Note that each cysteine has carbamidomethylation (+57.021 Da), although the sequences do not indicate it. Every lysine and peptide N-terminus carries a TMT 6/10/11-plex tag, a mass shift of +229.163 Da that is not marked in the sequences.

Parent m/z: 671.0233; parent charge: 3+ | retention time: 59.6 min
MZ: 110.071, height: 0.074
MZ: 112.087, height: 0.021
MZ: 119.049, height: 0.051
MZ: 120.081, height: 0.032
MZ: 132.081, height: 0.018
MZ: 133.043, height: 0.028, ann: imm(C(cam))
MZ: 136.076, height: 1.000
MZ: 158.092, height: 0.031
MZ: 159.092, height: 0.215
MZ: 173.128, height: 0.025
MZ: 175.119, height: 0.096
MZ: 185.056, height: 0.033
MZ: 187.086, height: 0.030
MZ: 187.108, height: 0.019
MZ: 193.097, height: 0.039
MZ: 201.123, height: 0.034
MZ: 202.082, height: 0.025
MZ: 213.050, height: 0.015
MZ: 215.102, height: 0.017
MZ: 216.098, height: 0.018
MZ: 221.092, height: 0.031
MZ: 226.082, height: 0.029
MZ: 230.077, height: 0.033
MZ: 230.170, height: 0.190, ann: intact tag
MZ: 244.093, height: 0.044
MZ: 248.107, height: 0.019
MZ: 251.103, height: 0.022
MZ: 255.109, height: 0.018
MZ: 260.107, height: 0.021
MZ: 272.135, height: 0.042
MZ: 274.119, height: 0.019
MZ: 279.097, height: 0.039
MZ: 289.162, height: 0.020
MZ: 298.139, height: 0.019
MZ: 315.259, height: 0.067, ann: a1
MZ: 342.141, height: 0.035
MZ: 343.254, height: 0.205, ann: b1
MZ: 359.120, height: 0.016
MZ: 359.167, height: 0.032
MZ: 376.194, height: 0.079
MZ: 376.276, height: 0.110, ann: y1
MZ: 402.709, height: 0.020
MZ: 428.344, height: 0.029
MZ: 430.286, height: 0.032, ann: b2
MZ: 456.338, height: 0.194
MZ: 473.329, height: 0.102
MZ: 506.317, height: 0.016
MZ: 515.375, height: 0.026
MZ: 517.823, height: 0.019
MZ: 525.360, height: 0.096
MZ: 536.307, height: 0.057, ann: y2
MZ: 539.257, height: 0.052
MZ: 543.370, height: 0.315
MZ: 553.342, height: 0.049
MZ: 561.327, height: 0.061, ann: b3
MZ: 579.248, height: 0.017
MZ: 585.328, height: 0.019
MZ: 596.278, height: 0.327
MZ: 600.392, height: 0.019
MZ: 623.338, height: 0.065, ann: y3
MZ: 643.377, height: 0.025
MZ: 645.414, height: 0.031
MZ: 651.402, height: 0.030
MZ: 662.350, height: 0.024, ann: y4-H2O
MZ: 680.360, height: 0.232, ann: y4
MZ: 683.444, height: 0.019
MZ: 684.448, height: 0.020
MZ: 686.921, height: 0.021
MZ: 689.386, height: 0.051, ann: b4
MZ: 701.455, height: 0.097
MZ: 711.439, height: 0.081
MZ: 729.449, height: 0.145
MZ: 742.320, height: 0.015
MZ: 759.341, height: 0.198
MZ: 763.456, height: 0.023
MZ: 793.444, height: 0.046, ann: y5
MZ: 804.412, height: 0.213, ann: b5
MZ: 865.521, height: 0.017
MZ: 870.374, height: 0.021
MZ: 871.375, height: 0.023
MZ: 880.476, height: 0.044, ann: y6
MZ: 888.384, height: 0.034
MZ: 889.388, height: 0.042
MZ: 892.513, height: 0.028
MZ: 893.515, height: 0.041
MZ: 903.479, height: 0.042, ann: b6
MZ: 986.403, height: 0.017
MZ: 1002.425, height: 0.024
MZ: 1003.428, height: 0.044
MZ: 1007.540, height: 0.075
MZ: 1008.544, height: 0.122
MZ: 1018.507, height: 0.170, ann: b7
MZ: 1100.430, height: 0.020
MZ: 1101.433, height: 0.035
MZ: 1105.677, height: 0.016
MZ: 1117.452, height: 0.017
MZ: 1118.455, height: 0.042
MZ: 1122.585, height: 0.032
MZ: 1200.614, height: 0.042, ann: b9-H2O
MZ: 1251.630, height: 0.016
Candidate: ISMQDVDLSLGSCK
Estimated confidence: very high, 99%
Other contenders: none in contention
Modifications: only the fixed ones
Elemental formula: C79[13C]8H149N19[15N]2O28S2
Intensity explained: 25%
Bonds covered: 13 of 13
Source protein: AHNAK nucleoprotein (Ahnak, E9Q616)
Protein positions: 506-519
Organism: Mus musculus
Precursor neutral mass: 2010.048 Da
Likely co-fragmented peptide: LISWYDNEYGYSNR [z=3] - 175.119 [y1]; 289.162 [y2]; 376.194 [y3]; 456.338 [b2]; 539.257 [y4]; 543.370 [b3]; 596.278 [y5]; 729.449 [b4]; 759.341 [y6]; 888.384 [y7]; 892.513 [b5]; 1002.425 [y8]; 1007.540 [b6]; 1117.452 [y9]

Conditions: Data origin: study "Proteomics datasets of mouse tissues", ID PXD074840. Origin (species): Mus musculus. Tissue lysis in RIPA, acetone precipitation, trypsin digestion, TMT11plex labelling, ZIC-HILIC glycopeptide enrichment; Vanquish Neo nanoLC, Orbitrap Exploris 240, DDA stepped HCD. Experimental condition: strain: C57BL/6N; sex: male and female mixed in TMT set. Enzymatic digestion was performed using trypsin. MS instrument: Orbitrap Exploris 240 | fragmentation: HCD.